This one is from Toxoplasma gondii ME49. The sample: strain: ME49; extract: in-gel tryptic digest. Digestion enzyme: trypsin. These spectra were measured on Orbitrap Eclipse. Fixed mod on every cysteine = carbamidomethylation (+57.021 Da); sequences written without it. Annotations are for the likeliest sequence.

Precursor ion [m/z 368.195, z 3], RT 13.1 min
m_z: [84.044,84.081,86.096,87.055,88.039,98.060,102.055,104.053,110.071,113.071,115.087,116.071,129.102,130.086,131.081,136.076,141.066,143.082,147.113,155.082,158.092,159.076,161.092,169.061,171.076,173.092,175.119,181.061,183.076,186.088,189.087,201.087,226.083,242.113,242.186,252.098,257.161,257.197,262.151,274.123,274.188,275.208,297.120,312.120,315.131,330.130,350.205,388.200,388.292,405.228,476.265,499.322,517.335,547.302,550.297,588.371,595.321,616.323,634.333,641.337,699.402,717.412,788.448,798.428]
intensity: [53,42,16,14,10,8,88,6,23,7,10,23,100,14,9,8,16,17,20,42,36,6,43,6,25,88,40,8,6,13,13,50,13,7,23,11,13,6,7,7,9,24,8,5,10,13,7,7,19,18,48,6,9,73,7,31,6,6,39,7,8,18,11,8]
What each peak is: y1 (147.113), y2 (275.208), y3 (388.292), y4 (517.335), y5 (588.371), y6 (717.412), y7 (788.448), b2 (201.087), b3 (315.131), y1-H2O (129.102), y1-NH3 (130.086), y2-H2O (257.197), y4-H2O (499.322), y6-H2O (699.402), y6-H2O²⁺ (350.205), b2-H2O (183.076), b3-H2O (297.120), a2 (173.092), EAE-H2O internal (312.120), EAE internal (330.130), imm E-H2O (84.044), imm K-NH3 (84.081), imm L/I (86.096), imm N (87.055), imm E (102.055)
Peptide matches: {"AENAEAELKK": "secure, 99%"}
Formula: C46H79N13O18; Bond coverage: 8 of 9; From protein: Transmembrane protein (TGME49_313080, A0A125YIQ9); Position in protein: 97-106; Organism: Toxoplasma gondii